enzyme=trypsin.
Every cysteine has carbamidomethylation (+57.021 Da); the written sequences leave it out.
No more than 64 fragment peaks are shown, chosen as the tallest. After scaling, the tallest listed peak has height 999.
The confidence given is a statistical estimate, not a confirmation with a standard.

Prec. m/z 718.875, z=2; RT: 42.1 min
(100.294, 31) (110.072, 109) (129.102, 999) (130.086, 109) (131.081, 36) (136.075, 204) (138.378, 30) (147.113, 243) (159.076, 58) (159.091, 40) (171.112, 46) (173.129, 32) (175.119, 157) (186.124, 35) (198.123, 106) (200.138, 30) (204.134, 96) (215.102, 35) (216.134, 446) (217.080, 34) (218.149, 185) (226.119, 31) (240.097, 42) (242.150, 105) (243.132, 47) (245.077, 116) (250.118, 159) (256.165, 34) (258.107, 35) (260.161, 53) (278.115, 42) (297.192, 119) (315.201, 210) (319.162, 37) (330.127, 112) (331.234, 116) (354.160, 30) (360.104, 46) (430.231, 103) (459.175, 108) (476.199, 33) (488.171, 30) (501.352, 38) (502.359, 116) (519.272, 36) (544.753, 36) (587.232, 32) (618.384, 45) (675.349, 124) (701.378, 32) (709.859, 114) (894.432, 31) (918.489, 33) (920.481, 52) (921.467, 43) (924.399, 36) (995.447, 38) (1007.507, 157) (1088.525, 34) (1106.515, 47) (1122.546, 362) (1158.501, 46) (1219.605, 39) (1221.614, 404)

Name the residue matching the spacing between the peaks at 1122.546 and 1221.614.
Spacing 99.068 -> valine (V), residue mass 99.068.

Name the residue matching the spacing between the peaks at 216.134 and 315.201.
The spacing of 99.067 matches valine (V), whose residue mass is 99.068.

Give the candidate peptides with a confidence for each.
- SKVDSGNMTSVLAK: 0.99

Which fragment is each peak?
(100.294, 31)[n/a] (110.072, 109)[n/a] (129.102, 999)[y1-H2O] (130.086, 109)[y1-NH3] (131.081, 36)[n/a] (136.075, 204)[n/a] (138.378, 30)[n/a] (147.113, 243)[y1] (159.076, 58)[n/a] (159.091, 40)[n/a] (171.112, 46)[n/a] (173.129, 32)[n/a] (175.119, 157)[n/a] (186.124, 35)[n/a] (198.123, 106)[b2-H2O] (200.138, 30)[y2-H2O] (204.134, 96)[n/a] (215.102, 35)[int(VD)] (216.134, 446)[b2] (217.080, 34)[n/a] (218.149, 185)[y2] (226.119, 31)[n/a] (240.097, 42)[n/a] (242.150, 105)[n/a] (243.132, 47)[n/a] (245.077, 116)[n/a] (250.118, 159)[n/a] (256.165, 34)[n/a] (258.107, 35)[n/a] (260.161, 53)[n/a] (278.115, 42)[n/a] (297.192, 119)[b3-H2O] (315.201, 210)[b3] (319.162, 37)[n/a] (330.127, 112)[n/a] (331.234, 116)[y3] (354.160, 30)[n/a] (360.104, 46)[n/a] (430.231, 103)[b4] (459.175, 108)[n/a] (476.199, 33)[n/a] (488.171, 30)[n/a] (501.352, 38)[n/a] (502.359, 116)[n/a] (519.272, 36)[n/a] (544.753, 36)[b11-H2O++] (587.232, 32)[n/a] (618.384, 45)[y6] (675.349, 124)[y13++] (701.378, 32)[n/a] (709.859, 114)[precursor-H2O++] (894.432, 31)[n/a] (918.489, 33)[n/a] (920.481, 52)[y9] (921.467, 43)[n/a] (924.399, 36)[n/a] (995.447, 38)[n/a] (1007.507, 157)[y10] (1088.525, 34)[n/a] (1106.515, 47)[b11] (1122.546, 362)[y11] (1158.501, 46)[n/a] (1219.605, 39)[b12] (1221.614, 404)[y12]

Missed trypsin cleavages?
1 in total, after K2.

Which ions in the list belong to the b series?
b2, b3, b4, b11 and b12.

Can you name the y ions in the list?
y1, y2, y3, y6, y9, y10, y11, y12 and y13.